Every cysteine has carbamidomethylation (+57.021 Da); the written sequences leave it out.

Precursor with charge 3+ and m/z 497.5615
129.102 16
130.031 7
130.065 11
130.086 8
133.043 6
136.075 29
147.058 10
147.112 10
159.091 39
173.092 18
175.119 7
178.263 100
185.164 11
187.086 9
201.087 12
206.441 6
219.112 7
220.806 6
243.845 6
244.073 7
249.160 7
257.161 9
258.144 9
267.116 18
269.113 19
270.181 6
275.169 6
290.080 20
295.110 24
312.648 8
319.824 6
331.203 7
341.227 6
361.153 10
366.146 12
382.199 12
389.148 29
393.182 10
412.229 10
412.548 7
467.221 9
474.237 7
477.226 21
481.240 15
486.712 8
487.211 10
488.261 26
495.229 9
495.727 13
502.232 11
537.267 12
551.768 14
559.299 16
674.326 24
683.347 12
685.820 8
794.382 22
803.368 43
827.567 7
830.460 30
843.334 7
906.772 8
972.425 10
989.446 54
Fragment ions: -
Proposed sequence: no peptide assigned

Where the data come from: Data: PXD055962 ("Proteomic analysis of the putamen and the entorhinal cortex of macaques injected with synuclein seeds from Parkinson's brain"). Experimental condition: organism: Papio (baboon). Enzyme used for proteolysis: trypsin. Fragmentation: HCD; instrument: Orbitrap Fusion Lumos.